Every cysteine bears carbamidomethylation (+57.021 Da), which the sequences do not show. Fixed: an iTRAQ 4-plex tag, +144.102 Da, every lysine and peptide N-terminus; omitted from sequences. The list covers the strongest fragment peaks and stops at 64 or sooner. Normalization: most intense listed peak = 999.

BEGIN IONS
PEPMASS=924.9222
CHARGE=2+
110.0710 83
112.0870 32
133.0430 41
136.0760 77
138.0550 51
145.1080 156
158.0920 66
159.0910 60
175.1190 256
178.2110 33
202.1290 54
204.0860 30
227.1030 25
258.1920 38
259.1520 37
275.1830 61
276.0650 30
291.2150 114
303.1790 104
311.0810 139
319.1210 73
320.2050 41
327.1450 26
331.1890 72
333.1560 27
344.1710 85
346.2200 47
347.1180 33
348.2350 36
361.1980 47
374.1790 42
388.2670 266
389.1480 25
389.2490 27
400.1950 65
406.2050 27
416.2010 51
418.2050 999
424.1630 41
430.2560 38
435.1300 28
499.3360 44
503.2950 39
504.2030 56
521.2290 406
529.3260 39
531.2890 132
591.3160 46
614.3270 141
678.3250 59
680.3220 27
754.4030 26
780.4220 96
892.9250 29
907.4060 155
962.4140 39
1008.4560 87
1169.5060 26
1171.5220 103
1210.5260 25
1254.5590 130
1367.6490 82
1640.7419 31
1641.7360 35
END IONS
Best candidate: GTDIM(ox)YTGTLDCWR
Reliability: 99%
Also possible: none
Elemental formula: C76[13C]3H121N20[15N]O26S2
Mass error: -0.3 ppm
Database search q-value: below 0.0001
Observed mass: 1847.830 Da
Stretches of unproven order: G8-D11
Fragment assignments: y1 175.1190, y2 361.1980, y3 521.2290, y7 907.4060, y8 1008.4560, y9 1171.5220, b1 202.1290, b2 303.1790, b3 418.2050, b4 531.2890, b5 678.3250, y1-NH3 158.0920, y2-NH3 344.1710, y3-NH3 504.2030, y10-CH4SO 1254.5590, y11-CH4SO 1367.6490, b3-H2O 400.1950, b5-CH4SO 614.3270, a2 275.1830, a4 503.2950, parent-CH4SO++ 892.9250, int DC 276.0650, int CW-CO 319.1210, int CW 347.1180, int LDC 389.1480, imm R-NH3 112.0870, imm C(cam) 133.0430, imm Y 136.0760, imm W 159.0910, whole tag 145.1080

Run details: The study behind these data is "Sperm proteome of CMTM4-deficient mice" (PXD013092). Sampled organism(s): Mus musculus. Protease for the digest: trypsin. Acquired on Q Exactive.